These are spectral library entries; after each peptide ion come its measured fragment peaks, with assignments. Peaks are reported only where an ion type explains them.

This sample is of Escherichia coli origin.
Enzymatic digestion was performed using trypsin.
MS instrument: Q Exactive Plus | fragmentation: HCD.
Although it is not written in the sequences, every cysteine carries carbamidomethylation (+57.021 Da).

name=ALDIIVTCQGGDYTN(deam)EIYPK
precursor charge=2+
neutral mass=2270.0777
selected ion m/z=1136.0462
413.239 100% b4
300.155 89% b3
244.166 76% y2
1646.693 76% y14
1745.760 53% y15
407.229 47% y3
1257.566 44% y11
526.323 43% b5
385.244 42% a4
1545.641 29% y13
201.123 23% internal-VT
625.394 18% b6
342.202 17% internal-LDI
498.330 15% a5
1028.489 15% y8
1368.582 14% y12-NH3
649.355 14% y5
185.128 13% b2
1385.620 12% y12
1858.854 8% y16
1200.539 7% y10
157.133 7% a2
229.118 6% internal-LD
226.155 6% y2-H2O
764.389 5% y6
520.317 4% y4
227.175 4% internal-II
262.087 4% internal-TC
199.180 3% internal-II-CO
441.268 3% internal-DIIV
Confidence: 99%

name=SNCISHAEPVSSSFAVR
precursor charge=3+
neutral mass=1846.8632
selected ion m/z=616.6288
753.389 100% y7
899.367 34% b8
949.509 30% y9
666.357 28% y6
169.134 26% internal-PV-CO
202.082 19% b2
579.328 18% y5
492.294 16% y4
852.456 13% y8
882.341 12% b8-NH3
345.222 12% y3
498.715 11% b9^2
362.113 10% b3
770.330 9% b7
197.128 9% internal-PV
823.902 9% y15^2
175.120 9% y1
425.177 8% internal-SHAE
735.382 7% y7-H2O
185.056 7% b2-NH3
133.043 7% Imm-C(cam)
475.262 7% y9^2
225.099 7% internal-SH
1149.589 6% y11
1095.486 5% b10
296.137 5% internal-SHA
284.161 5% internal-PVS
490.204 3% b9-NH3^2
881.366 2% b8-H2O
274.188 2% y2
338.145 2% internal-HAE
635.314 2% y12-NH3^2
466.255 2% y9-H2O^2
814.897 2% y15-H2O^2
681.277 2% b6-H2O
450.191 2% b8^2
871.370 2% a8
257.161 2% y2-NH3
687.345 2% y13^2
266.152 2% internal-PVS-H2O
743.889 1% y14^2
Confidence: 99%

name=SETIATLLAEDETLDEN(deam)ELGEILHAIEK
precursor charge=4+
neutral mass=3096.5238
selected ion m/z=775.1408
805.902 100% y14^2
217.082 93% b2
862.442 92% y15^2
1009.568 73% y9
300.119 69% b3-H2O
245.076 67% internal-ED
698.370 65% b7-H2O
1122.645 61% y10
912.961 58% y16^2
318.130 53% b3
1035.004 48% y18^2
597.332 48% y5
413.203 43% b4-H2O
683.867 40% y12^2
215.139 40% internal-TI
811.459 38% b8-H2O
460.276 37% y4
1366.724 35% y12
710.417 34% y6
276.156 33% y2
1251.692 31% y11
399.261 30% internal-IATL
1100.025 29% y19^2 isotope
585.293 28% b6-H2O
739.380 27% y13-H2O^2
229.118 27% internal-LD
748.388 26% y13^2
1135.047 25% y20^2
389.238 24% y3
561.831 24% y10^2
316.115 16% internal-AED
484.244 15% b5-H2O
258.146 15% y2-H2O
829.462 14% b8
1099.525 13% y19^2
Confidence: 98%

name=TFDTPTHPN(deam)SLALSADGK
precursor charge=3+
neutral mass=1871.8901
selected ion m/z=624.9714
221.128 100% a2
1073.550 28% y11
812.896 18% y16^2
204.134 14% y2
249.123 13% b2
755.384 11% y15^2
704.860 10% y14^2
803.891 10% y16-H2O^2
477.231 8% y5
129.102 6% y1-H2O
364.150 5% b3
861.470 5% y9
319.160 5% y3
661.356 4% y7
336.167 4% internal-PTH
263.102 4% internal-FD
605.805 3% y12^2
217.081 3% internal-DT
590.313 3% y6
537.282 3% y11^2
147.112 3% y1
390.199 3% y4
318.156 3% internal-PTH-H2O
437.217 3% internal-TPTH
171.113 2% internal-TP-CO
189.087 2% internal-DT-CO
976.496 2% y10
199.108 2% internal-TP
886.438 2% y17^2
186.123 2% y2-H2O
746.873 2% y15-NH3^2
596.801 2% y12-H2O^2
130.086 1% y1-NH3
548.247 1% internal-PTHPN(deam)
1055.542 1% y11-H2O
695.859 1% y14-H2O^2
Confidence: 99%

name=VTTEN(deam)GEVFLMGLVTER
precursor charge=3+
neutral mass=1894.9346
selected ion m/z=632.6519
674.383 100% y6
805.423 59% y7
504.277 34% y4
405.207 27% y3
175.119 17% y1
918.505 14% y8
831.375 12% b8
617.360 12% y5
978.445 11% b9
201.122 9% b2
813.363 9% b8-H2O
1065.573 5% y9
173.128 5% a2
304.159 4% y2
229.117 4% internal-EV
302.153 3% internal-LMG
486.265 3% y4-H2O
189.068 3% internal-MG
960.431 3% b9-H2O
403.214 2% y7^2
Confidence: 90%